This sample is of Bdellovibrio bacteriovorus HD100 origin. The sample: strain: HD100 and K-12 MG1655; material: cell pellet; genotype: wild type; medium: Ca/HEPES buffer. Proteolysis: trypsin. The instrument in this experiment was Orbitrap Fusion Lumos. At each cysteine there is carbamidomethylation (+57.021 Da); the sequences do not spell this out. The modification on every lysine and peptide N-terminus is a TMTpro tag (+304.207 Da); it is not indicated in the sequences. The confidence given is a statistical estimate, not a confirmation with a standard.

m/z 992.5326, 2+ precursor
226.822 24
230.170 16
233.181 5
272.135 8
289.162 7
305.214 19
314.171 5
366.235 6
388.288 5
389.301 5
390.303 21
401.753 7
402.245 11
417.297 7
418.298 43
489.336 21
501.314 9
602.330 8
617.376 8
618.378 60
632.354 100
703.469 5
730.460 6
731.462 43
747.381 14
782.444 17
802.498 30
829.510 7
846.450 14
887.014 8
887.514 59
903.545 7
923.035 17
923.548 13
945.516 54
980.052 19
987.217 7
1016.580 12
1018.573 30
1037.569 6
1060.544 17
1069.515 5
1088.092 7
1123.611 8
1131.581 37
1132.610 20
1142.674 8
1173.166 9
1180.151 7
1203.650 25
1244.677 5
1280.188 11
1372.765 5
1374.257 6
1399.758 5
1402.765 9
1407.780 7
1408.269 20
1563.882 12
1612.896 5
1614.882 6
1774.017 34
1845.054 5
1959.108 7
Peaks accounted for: cleaved tag at 305.214 | b6 at 1069.515
Best candidate: MFDEIETLYSK
Confidence: 0.60
Observed mass: 1983.051 Da
Apparently also in the isolation window: IAEIATDNAPIKADVVDMVINR [z=3] - y2 at 289.162 | y3 at 402.245 | b2 at 489.336 | y4 at 501.314 | b3 at 618.378 | y5 at 632.354 | b4 at 731.462 | y6 at 747.381 | b5 at 802.498 | y7 at 846.450 | b6 at 903.545 | y8 at 945.516 | b7 at 1018.573 | y9 at 1060.544 | y10 at 1131.581 | b8 at 1132.610 | b9 at 1203.650 | y11 at 1563.882 | y13 at 1774.017 | y14 at 1845.054 | y15 at 1959.108